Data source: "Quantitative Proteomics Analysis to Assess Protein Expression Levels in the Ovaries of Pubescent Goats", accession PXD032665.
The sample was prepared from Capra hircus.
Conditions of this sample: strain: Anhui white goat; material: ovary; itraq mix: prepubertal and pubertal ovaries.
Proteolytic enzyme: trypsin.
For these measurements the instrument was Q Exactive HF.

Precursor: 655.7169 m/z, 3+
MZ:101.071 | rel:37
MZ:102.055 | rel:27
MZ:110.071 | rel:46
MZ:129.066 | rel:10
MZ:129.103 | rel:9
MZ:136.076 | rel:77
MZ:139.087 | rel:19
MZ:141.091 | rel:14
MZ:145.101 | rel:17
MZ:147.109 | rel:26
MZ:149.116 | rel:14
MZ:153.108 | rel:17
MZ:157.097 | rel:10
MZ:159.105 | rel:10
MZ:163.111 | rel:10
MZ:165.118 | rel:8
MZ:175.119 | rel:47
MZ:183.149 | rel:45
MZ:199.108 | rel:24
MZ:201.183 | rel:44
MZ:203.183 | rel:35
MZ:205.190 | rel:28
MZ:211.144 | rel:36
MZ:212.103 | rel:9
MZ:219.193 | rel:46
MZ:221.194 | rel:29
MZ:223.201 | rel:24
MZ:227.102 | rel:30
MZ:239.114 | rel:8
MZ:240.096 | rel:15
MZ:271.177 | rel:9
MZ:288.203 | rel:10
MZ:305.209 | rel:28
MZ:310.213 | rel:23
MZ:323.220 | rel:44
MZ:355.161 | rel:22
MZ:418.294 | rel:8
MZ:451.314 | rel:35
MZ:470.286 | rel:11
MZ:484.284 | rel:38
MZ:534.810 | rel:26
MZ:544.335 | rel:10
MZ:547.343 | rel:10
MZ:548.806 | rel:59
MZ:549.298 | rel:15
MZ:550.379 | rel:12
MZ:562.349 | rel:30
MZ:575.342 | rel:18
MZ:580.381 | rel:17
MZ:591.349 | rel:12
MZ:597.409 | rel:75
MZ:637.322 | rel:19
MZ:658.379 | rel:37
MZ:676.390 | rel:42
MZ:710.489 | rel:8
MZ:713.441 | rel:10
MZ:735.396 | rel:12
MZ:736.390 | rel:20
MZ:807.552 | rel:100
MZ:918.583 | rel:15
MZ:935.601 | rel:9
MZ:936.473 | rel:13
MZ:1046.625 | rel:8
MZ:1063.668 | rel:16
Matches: {"EK[iTRAQ8plex]NPEQQPIPLVLR": "high, 99%"}
Modified residues: an iTRAQ 8-plex tag on K2 | Chemical formula: C81[13C]7H149N24[15N]O25 | Theoretical neutral mass: 1964.1362 Da | Precursor neutral mass: 1964.129 Da | Order not fixed by the main ion series: E1-K2, P4-E5, P10-V12
Matched peaks:
y1 +R 175.119
y2 +L 288.203
y5 +PLV 597.409
y6 +I 710.489
y7 +P 807.552
y8 +Q 935.601
y9 +Q 1063.668
b2 +EK[iTRAQ8plex] 562.349
b3 +N 676.390
y2-NH3 271.177
y5-NH3 580.381
y8-NH3 918.583
y9-NH3 1046.625
b2-H2O 544.335
b3-H2O 658.379
a1 102.055
internal-PLV 310.213
internal-PEQ 355.161
Imm-Q 101.071